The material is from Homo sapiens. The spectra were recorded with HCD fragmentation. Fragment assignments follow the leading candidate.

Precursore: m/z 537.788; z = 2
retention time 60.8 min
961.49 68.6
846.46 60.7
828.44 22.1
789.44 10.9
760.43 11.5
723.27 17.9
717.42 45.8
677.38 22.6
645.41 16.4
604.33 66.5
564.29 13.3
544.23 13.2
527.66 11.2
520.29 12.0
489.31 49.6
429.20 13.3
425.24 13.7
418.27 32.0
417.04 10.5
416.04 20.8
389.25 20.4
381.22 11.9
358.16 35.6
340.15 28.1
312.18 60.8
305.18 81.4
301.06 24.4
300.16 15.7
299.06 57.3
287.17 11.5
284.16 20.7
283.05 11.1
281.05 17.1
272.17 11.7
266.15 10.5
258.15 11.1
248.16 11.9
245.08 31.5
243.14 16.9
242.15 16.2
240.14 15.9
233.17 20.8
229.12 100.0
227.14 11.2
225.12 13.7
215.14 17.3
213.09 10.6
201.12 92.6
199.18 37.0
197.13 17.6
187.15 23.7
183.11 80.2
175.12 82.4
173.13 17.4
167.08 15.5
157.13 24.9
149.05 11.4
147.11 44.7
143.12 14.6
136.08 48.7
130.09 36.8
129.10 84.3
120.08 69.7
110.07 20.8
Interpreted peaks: 129.10: y1-H2O | 130.09: y1-NH3 | 147.11: y1 | 201.12: a2 | 215.14: internal EL-CO | 225.12: internal EL-H2O | 229.12: b2 | 242.15: internal AIG | 243.14: internal EL | 245.08: internal DE | 248.16: y2 | 287.17: y3-H2O | 300.16: internal LDA | 305.18: y3 | 340.15: b3-H2O | 358.16: b3 | 418.27: y4 | 429.20: internal ELDA | 489.31: y5 | 604.33: y6 | 717.42: y7 | 828.44: y8-H2O | 846.46: y8 | 961.49: y9
Proposed sequence: IDELDAIGTK, 50%; or IDEIDAIGTK, 50%
The sequence fits with Ile and with Leu.